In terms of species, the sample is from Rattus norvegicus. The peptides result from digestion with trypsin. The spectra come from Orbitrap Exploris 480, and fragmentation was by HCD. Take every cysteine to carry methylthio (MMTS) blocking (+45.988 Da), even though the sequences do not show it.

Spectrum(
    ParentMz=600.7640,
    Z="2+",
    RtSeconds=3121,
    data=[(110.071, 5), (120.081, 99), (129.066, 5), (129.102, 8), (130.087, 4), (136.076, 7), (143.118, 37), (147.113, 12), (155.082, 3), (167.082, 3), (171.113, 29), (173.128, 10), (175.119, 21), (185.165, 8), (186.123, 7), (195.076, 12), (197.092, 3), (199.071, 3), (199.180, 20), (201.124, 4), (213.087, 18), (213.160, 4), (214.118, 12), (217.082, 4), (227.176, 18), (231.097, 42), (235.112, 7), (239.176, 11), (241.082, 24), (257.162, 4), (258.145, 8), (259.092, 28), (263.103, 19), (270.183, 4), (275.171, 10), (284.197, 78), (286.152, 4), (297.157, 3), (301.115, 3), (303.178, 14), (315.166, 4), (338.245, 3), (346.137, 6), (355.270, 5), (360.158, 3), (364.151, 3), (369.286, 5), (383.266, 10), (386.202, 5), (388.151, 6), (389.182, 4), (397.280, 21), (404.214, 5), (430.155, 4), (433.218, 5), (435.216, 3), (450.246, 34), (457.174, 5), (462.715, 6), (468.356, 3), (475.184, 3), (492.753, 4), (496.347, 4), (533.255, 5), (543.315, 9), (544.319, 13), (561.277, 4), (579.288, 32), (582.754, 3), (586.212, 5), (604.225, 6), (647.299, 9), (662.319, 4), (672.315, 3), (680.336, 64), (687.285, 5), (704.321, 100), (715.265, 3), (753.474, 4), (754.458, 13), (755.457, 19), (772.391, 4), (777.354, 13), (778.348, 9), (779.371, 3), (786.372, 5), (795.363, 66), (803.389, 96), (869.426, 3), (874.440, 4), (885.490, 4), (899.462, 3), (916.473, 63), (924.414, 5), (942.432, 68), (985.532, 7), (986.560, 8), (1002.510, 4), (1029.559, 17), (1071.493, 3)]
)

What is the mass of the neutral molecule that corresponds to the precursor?
(m/z − 1.00728) × 2 = 1199.513 Da.

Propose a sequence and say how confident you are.
EEFDTEFQR [99%]

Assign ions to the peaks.
120.081: imm F, 942.432: y7, 795.363: y6, 680.336: y5, 231.097: a2, 450.246: y3, 579.288: y4, 259.092: b2, 241.082: b2-H2O, 175.119: y1, 303.178: y2, 777.354: y6-H2O, 462.715: y7-H2O++, 346.137: internal FDT-H2O, 388.151: b3-H2O, 604.225: b5-H2O, 924.414: y7-H2O, 433.218: y3-NH3, 561.277: y4-H2O, 389.182: y6-H2O++, 286.152: y2-NH3, 662.319: y5-H2O, 364.151: internal FDT